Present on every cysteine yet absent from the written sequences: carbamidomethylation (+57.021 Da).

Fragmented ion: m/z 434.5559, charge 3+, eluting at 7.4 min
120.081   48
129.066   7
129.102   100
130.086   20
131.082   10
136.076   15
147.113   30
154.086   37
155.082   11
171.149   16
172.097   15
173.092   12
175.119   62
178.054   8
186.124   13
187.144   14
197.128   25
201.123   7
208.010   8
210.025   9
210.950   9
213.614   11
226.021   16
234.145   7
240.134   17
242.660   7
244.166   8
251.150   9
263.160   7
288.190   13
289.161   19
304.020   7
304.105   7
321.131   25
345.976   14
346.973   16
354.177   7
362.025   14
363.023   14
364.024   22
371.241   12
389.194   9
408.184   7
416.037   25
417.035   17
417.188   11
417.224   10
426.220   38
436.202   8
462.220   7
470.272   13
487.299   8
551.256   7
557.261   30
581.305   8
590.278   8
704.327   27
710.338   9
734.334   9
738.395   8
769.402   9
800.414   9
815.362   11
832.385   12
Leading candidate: KQNVQFMHNR
P(correct): 0.99
Alternatives: nothing close
Precursor mass error: -0.0 ppm
Intensity explained: 30%
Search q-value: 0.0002
From protein: Ubiquitin carboxyl-terminal hydrolase 9X (USP9X, Q93008)
Protein positions: 1993-2002
Protein's organism: Homo sapiens
Measured neutral mass: 1300.646 Da
Order not shown by the fragments: K1-V4
Fragment ions:
- b2-H2O++, 120.081
- y1, 175.119
- y3++, 213.614
- b2-NH3, 240.134
- y2, 289.161
- b3-NH3, 354.177
- y6-NH3++, 408.184
- y3, 426.220
- b4, 470.272
- y4, 557.261
- b5-NH3, 581.305
- y5, 704.327
- y6-NH3, 815.362
- y6, 832.385

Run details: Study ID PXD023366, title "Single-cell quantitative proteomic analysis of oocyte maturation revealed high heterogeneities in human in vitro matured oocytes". The specimen is from Homo sapiens. The sample: material: oocyte (single cell); time: metaphase II; treatment: in vivo maturation. Digestion: trypsin. Note that the data were acquired on Q Exactive HF with HCD fragmentation.